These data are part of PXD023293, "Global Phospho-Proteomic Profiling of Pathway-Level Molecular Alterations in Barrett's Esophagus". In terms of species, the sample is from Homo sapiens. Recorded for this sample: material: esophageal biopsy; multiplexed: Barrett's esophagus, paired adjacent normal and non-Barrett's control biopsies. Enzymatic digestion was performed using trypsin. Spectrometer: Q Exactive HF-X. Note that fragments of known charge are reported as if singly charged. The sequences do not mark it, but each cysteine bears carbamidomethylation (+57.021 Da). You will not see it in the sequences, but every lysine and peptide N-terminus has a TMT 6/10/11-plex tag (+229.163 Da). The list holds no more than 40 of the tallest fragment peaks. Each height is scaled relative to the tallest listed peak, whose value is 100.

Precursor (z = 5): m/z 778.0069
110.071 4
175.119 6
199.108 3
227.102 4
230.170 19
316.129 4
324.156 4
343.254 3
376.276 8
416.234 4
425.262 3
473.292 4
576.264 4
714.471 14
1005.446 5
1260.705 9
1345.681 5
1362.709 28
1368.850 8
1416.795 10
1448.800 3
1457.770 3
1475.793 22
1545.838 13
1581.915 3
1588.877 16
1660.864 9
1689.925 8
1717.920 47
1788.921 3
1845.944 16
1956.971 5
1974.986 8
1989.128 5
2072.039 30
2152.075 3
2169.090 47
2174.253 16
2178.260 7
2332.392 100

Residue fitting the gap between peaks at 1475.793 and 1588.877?
Gap of 113.084 observed, consistent with residue mass 113.084 for leucine or isoleucine (L/I).

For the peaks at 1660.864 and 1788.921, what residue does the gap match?
The step is 128.057; glutamine (Q) has residue mass 128.059 and matches it.

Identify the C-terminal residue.
R, that is, arginine.

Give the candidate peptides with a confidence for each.
ADCSNIDKILEPPEGQDEGVWKYEHLR 99%

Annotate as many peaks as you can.
175.119 = y1; 425.262 = y3; 1260.705 = y7; 1416.795 = y9; 1545.838 = y10; 1660.864 = y11; 1788.921 = y12; 1845.944 = y13; 1974.986 = y14; 2072.039 = y15; 2169.090 = y16; 416.234 = b2; 576.264 = b3; 1005.446 = b7; 1362.709 = b8; 1475.793 = b9; 1588.877 = b10; 1717.920 = b11; 1956.971 = y14-H2O; 2152.075 = y16-NH3; 1345.681 = b8-NH3; 1457.770 = b9-H2O; 1689.925 = a11; 199.108 = int(EP-CO); 227.102 = int(EP); 324.156 = int(EPP); 473.292 = int(DK); 110.071 = immonium H; 230.170 = whole tag